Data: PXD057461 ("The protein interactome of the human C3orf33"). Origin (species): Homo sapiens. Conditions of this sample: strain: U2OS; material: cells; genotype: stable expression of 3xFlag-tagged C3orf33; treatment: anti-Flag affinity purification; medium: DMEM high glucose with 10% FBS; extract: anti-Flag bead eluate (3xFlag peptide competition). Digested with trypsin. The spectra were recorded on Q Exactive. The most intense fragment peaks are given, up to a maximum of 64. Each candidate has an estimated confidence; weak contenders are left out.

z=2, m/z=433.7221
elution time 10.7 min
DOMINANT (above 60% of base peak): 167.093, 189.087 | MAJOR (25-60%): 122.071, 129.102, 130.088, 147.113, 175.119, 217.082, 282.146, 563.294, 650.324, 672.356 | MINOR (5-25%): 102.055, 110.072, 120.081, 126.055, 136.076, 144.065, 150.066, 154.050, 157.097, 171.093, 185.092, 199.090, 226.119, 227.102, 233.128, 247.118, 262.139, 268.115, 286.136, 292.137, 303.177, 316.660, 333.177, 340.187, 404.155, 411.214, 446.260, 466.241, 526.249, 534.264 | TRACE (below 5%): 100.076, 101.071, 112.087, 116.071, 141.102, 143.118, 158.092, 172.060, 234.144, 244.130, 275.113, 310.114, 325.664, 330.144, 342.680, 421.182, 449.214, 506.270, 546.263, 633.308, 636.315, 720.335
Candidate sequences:
#1 (+57.02)-HPELADK - about even, 60%
#2 H(+57.02)PELADK - less likely, 30%
Positional isomers that this scan does not fully resolve.
Assignments under the best match:
imm. E: 102.06
imm. H: 110.07
y1-H2O: 129.10
y1-NH3: 130.09
y1: 147.11
a1: 167.09
y2-H2O: 244.13
y2: 262.14
b2: 292.14
y3: 333.18
internal PEL: 340.19
b3: 421.18
y4: 446.26
a4: 506.27
internal PELAD: 526.25
b4: 534.26
y6: 672.36
b6: 720.34